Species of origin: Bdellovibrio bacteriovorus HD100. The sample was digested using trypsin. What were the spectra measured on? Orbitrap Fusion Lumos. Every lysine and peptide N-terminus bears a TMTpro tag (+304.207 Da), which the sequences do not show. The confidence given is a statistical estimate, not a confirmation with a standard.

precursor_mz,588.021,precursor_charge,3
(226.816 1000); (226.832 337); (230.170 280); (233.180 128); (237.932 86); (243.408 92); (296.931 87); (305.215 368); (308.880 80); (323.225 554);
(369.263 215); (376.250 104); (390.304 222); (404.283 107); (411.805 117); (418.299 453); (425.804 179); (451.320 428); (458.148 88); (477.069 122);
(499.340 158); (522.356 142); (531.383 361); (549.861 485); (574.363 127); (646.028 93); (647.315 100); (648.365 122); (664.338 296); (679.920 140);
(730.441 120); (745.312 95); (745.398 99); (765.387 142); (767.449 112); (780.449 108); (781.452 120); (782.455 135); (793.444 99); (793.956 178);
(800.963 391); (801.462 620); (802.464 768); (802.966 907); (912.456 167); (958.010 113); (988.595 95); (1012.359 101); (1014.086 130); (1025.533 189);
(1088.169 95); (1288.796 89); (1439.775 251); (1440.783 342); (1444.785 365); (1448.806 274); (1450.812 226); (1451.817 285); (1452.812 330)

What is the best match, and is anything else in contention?
KLFTPYTQR
Est. probability: 99%
Also possible: none

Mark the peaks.
| m/z | ion |
|---|---|
| 305.215 | cleaved tag |
| 369.263 | b1++ |
| 425.804 | b2++ |
| 499.340 | b3++ |
| 549.861 | b4++ |
| 647.315 | y5-NH3 |
| 664.338 | y5 |
| 679.920 | b6++ |
| 730.441 | b7++ |
| 765.387 | y6 |
| 912.456 | y7 |
| 1025.533 | y8 |